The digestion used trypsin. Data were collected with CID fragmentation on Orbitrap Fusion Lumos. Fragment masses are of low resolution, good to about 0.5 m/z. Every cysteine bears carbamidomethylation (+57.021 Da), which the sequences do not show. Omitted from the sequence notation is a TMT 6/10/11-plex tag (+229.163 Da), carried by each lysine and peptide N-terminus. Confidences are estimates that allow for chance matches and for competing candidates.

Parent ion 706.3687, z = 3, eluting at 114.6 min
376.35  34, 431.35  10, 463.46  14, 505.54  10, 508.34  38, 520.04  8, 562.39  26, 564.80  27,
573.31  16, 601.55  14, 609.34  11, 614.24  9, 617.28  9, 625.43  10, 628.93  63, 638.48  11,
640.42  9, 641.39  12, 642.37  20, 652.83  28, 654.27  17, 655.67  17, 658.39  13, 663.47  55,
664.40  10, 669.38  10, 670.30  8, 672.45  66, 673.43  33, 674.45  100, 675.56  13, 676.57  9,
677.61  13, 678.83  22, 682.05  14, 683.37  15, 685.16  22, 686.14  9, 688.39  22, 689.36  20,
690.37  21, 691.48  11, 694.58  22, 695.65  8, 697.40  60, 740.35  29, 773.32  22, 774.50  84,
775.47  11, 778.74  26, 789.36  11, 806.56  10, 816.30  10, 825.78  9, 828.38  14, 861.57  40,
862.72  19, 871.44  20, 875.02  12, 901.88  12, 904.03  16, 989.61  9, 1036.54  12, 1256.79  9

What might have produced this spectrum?
EHIMQM(ox)LQSPDWK
Estimated confidence: near certain, 98%

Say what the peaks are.
376.35 (y1), 562.39 (y2), 774.50 (y4), 861.57 (y5), 431.35 (y5++), 989.61 (y6), 625.43 (y8++), 609.34 (b3), 508.34 (b6++), 564.80 (b7++), 1256.79 (b8), 628.93 (b8++), 672.45 (b9++), 778.74 (b11++), 871.44 (b12++), 663.47 (b9-H2O++), 775.47 (y4 isotope), 862.72 (y5 isotope)